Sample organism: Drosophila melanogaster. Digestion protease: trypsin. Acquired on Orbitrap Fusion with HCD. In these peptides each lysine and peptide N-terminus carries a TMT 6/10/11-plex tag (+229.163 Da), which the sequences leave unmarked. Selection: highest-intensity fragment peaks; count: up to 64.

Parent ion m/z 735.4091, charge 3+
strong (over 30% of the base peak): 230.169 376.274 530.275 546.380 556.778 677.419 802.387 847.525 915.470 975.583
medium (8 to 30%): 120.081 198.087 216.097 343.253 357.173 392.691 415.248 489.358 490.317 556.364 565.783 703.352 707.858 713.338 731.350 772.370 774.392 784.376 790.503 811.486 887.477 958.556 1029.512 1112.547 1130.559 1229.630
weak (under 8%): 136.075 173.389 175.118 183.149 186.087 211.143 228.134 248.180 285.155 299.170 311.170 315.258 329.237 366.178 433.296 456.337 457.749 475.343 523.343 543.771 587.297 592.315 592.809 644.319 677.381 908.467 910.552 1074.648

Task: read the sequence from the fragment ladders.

In neutral form, the 3+ precursor at m/z 735.4091 has a mass of 2203.205 Da.

The y ions, taken from the C-terminus, build up from water plus a proton (19.018):
y1 376.274: +357.256 = K(+229.16)
y2 489.358: +113.084 = L/I
y3 546.380: +57.022 = G
y4 677.419: +131.039 = M
y5 790.503: +113.084 = L/I
y6 847.525: +57.022 = G
y7 975.583: +128.058 = Q
y8 1074.648: +99.065 = V
How far from the last y ion to MH+? 1129.56 = a gap (residues unknown)

From the N-terminus, the b series, with one proton (1.007) as its origin:
b? 415.248: +414.241 = a gap (could be A + N, or G + Q, after taking off the terminal +229.16, in either order)
b? 530.275: +115.027 = D
b? 587.297: +57.022 = G
b? 644.319: +57.022 = G
b? 731.350: +87.031 = S
b? 802.387: +71.037 = A
b? 915.470: +113.083 = L/I
b? 1029.512: +114.042 = N
b? 1130.559: +101.047 = T
b? 1229.630: +99.071 = V

Together the steps give <gap 414.241>DGGSALNTVQGLMGLK, with each open stretch written as its mass. Each L may be isoleucine.

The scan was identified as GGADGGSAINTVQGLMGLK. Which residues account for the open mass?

The gap of 414.241 is (tmt)-GGA, calculated 414.243.
Its calculated mass is 2203.204 Da, and the precursor gives 2203.205.

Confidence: 99%
Annotation: 376.27 [y1] | 489.36 [y2] | 546.38 [y3] | 677.42 [y4] | 790.50 [y5] | 847.53 [y6] | 975.58 [y7] | 1074.65 [y8] | 415.25 [b3] | 530.28 [b4] | 587.30 [b5] | 644.32 [b6] | 731.35 [b7] | 802.39 [b8] | 915.47 [b9] | 1029.51 [b10] | 1130.56 [b11] | 1229.63 [b12] | 958.56 [y7-17] | 713.34 [b7-18] | 784.38 [b8-18] | 1112.55 [b11-18] | 703.35 [a7] | 774.39 [a8] | 887.48 [a9] | 186.09 [int. QG] | 198.09 [int. NT-18] | 216.10 [int. NT] | 228.13 [int. IN] | 285.16 [int. VQG] | 299.17 [int. AIN] | 230.17 [whole tag]